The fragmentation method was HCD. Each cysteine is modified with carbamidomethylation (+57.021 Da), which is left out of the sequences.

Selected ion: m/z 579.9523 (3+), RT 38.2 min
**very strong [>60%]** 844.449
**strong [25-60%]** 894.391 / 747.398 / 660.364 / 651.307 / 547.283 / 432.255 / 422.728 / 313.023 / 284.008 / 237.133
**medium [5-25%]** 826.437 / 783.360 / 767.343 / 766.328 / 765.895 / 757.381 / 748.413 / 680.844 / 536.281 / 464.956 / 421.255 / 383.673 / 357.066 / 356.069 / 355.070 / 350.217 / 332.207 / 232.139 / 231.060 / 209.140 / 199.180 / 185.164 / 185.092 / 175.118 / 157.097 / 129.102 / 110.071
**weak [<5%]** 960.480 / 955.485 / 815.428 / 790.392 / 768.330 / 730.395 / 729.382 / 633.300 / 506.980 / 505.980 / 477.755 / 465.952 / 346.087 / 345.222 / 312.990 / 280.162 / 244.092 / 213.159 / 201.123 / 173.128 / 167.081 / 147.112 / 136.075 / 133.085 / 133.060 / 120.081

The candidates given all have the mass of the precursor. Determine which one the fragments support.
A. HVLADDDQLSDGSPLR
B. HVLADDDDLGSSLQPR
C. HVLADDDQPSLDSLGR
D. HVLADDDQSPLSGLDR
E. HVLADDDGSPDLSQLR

HVLADDDQPSLDSLGR, choice C. Matched ions (b and y): 11 for A, 8 for B, 17 for C, 13 for D and 8 for E.

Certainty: almost certain
What each peak is: 175.118 = y1 | 232.139 = y2 | 345.222 = y3 | 432.255 = y4 | 547.283 = y5 | 660.364 = y6 | 747.398 = y7 | 844.449 = y8 | 422.728 = y8++ | 237.133 = b2 | 350.217 = b3 | 421.255 = b4 | 536.281 = b5 | 651.307 = b6 | 766.328 = b7 | 383.673 = b7++ | 894.391 = b8 | 729.382 = y7-H2O | 826.437 = y8-H2O | 955.485 = y9-NH3 | 477.755 = y9-H2O++ | 332.207 = b3-H2O | 633.300 = b6-H2O | 209.140 = a2 | 157.097 = int PS-CO | 167.081 = int PS-H2O | 173.128 = int SL-CO | 185.092 = int PS | 185.164 = int VL-CO | 201.123 = int SL | 213.159 = int VL | 231.060 = int DD | 244.092 = int DQ | 346.087 = int DDD | 110.071 = H immonium